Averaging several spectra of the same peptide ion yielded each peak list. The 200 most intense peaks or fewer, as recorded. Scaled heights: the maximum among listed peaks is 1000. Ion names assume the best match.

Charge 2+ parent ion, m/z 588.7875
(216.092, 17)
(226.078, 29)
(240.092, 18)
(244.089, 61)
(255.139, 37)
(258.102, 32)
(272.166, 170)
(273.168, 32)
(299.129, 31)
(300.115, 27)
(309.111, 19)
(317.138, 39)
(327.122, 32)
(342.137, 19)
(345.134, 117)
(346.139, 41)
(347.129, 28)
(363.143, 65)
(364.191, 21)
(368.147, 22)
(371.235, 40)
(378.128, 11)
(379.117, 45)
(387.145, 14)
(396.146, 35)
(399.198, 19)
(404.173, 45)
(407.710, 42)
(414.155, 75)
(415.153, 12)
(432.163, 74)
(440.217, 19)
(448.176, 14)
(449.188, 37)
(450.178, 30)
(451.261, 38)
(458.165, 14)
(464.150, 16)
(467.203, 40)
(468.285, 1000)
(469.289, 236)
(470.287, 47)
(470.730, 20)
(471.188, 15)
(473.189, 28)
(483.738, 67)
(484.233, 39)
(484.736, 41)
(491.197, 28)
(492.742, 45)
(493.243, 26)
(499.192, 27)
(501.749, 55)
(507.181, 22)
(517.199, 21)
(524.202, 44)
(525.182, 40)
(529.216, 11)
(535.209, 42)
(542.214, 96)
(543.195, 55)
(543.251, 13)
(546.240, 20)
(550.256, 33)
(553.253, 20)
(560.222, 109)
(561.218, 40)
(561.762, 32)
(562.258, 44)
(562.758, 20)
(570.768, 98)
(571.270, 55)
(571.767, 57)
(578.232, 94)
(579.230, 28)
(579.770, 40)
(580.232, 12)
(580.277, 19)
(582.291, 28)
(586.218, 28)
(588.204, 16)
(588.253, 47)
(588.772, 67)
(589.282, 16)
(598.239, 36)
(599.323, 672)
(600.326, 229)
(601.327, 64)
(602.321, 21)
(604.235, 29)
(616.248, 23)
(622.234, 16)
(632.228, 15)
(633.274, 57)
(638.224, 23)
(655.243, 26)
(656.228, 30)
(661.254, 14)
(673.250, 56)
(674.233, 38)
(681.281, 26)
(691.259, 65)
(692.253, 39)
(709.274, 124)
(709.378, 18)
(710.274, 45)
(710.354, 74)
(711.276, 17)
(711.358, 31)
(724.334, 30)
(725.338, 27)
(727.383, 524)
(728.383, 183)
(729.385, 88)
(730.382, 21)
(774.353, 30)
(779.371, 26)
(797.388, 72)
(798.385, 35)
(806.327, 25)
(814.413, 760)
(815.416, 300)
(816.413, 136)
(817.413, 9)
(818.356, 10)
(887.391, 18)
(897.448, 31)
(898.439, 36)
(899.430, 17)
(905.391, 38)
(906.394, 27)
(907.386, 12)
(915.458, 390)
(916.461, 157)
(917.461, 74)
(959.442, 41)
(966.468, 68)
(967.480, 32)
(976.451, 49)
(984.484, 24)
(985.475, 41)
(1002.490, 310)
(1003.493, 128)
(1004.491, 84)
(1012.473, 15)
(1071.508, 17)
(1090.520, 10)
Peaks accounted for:
272.17,y2 +PR
371.24,y3 +V
468.29,y4 +P
599.32,y5 +M
727.38,y6 +Q
364.19,y6++
814.41,y7 +S
407.71,y7++
915.46,y8 +T
1002.49,y9 +S
501.75,y9++
363.14,b4
450.18,b5 +S
578.23,b6 +Q
709.27,b7 +M
806.33,b8 +P
905.39,b9 +V
255.14,y2-NH3
451.26,y4-NH3
582.29,y5-NH3
710.35,y6-NH3
797.39,y7-NH3
399.20,y7-NH3++
897.45,y8-H2O
898.44,y8-NH3
984.48,y9-H2O
985.48,y9-NH3
492.74,y9-H2O++
1071.51,y10-H2O
244.09,b3-H2O
345.13,b4-H2O
432.16,b5-H2O
560.22,b6-H2O
691.26,b7-H2O
692.25,b7-NH3
887.39,b9-H2O
681.28,a7
579.77,p-H2O++
588.77,p++
216.09,internal SQ
299.13,internal TSQ-H2O
317.14,internal TSQ
347.13,internal SQM
404.17,internal STSQ
448.18,internal TSQM
273.17,y2 13C
346.14,b4-H2O 13C
469.29,y4 13C
470.29,y4 13C2
493.24,y9-H2O++ 13C
561.22,b6-H2O 13C
579.23,b6 13C
580.23,b6 13C2
580.28,p-H2O++ 13C
589.28,p++ 13C
600.33,y5 13C
601.33,y5 13C2
602.32,y5 13C3
710.27,b7 13C
711.28,b7 13C2
711.36,y6-NH3 13C
728.38,y6 13C
729.39,y6 13C2
730.38,y6 13C3
798.39,y7-NH3 13C
815.42,y7 13C
816.41,y7 13C2
817.41,y7 13C3
899.43,y8-NH3 13C
906.39,b9 13C
907.39,b9 13C2
916.46,y8 13C
917.46,y8 13C2
1003.49,y9 13C
1004.49,y9 13C2
Candidate: SSSTSQMPVPR, near certain, 99%
PTMs: none
Molecular formula: C47H81N15O18S
Calculated monoisotopic mass: 1175.5605 Da
Explained intensity: 77%
Bonds covered: 8 of 10
Order not shown by the fragments: P10-R11

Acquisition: Sample from Zea mays. Peptides were fragmented with CID.